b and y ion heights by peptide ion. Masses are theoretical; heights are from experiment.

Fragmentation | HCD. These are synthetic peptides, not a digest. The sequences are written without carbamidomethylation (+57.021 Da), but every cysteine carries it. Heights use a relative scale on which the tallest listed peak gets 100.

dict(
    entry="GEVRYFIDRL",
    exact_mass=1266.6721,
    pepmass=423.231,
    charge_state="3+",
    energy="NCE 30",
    peaks={132.102: (1, "y1"), 187.071: (15, "b2"), 221.624: (1, "b4++"), 288.203: (16, "y2"), 403.230: (42, "y3"), 442.241: (10, "b4"), 491.777: (18, "y7++"), 516.314: (35, "y4"), 541.311: (100, "y8++"), 605.304: (6, "b5"), 605.833: (4, "y9++"), 663.382: (7, "y5"), 752.373: (9, "b6"), 826.446: (6, "y6")}
)

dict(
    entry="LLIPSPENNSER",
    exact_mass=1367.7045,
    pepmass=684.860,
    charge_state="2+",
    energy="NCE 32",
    peaks={175.119: (3, "y1"), 227.175: (68, "b2"), 340.259: (4, "b3"), 391.194: (1, "y3"), 423.191: (47, "y7++"), 466.707: (8, "y8++"), 505.237: (1, "y4"), 515.233: (34, "y9++"), 571.775: (10, "y10++"), 619.279: (7, "y5"), 748.322: (3, "y6"), 845.375: (31, "y7"), 932.407: (12, "y8"), 1029.460: (100, "y9"), 1142.544: (5, "y10")}
)

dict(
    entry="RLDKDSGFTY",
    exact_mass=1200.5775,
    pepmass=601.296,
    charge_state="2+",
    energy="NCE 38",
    peaks={182.081: (100, "y1"), 270.192: (10, "b2"), 283.129: (76, "y2"), 314.674: (9, "b5++"), 358.190: (10, "b6++"), 385.219: (84, "b3"), 386.701: (13, "b7++"), 460.235: (9, "b8++"), 510.759: (7, "b9++"), 513.314: (18, "b4"), 628.341: (71, "b5"), 715.373: (15, "b6"), 772.395: (57, "b7"), 919.463: (36, "b8")}
)

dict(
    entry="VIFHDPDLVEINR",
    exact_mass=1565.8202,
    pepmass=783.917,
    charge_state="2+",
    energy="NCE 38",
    peaks={175.119: (12, "y1"), 213.160: (15, "b2"), 289.162: (4, "y2"), 402.246: (10, "y3"), 497.287: (1, "b4"), 531.289: (6, "y4"), 604.307: (6, "y10++"), 612.314: (6, "b5"), 630.357: (5, "y5"), 677.841: (1, "y11++"), 743.441: (35, "y6"), 824.394: (6, "b7"), 858.468: (4, "y7"), 955.521: (100, "y8"), 1070.548: (17, "y9"), 1207.607: (5, "y10"), 1354.675: (3, "y11")}
)

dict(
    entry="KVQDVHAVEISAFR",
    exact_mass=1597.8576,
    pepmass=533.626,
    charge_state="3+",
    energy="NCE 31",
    peaks={175.119: (12, "y1"), 228.171: (5, "b2"), 322.187: (4, "y2"), 354.195: (100, "b6++"), 356.229: (2, "b3"), 389.714: (73, "b7++"), 393.224: (9, "y3"), 439.248: (21, "b8++"), 471.256: (23, "b4"), 480.257: (48, "y4"), 503.769: (42, "b9++"), 515.277: (25, "y9++"), 560.311: (5, "b10++"), 564.812: (25, "y10++"), 570.325: (24, "b5"), 593.341: (48, "y5"), 603.828: (2, "b11++"), 622.325: (7, "y11++"), 686.354: (23, "y12++"), 707.383: (13, "b6"), 722.383: (80, "y6"), 735.889: (33, "y13++"), 778.421: (8, "b7"), 821.452: (55, "y7"), 877.489: (2, "b8"), 892.489: (46, "y8"), 1006.532: (3, "b9"), 1029.548: (8, "y9"), 1243.643: (2, "y11")}
)

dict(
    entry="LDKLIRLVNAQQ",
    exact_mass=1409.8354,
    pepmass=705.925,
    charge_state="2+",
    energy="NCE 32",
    peaks={147.076: (100, "y1"), 229.118: (11, "b2"), 275.135: (26, "y2"), 346.172: (11, "y3"), 357.213: (22, "b3"), 370.245: (5, "b6++"), 426.787: (3, "b7++"), 460.215: (10, "y4"), 470.297: (48, "b4"), 476.321: (6, "b8++"), 533.343: (23, "b9++"), 559.283: (2, "y5"), 568.861: (37, "b10++"), 591.870: (15, "y10++"), 632.890: (36, "b11++"), 649.383: (4, "y11++"), 672.367: (2, "y6"), 739.482: (26, "b6"), 828.469: (35, "y7"), 852.567: (20, "b7"), 941.553: (47, "y8"), 951.635: (55, "b8"), 1054.637: (41, "y9"), 1065.678: (46, "b9"), 1136.715: (58, "b10"), 1182.732: (7, "y10"), 1264.774: (52, "b11"), 1297.759: (3, "y11")}
)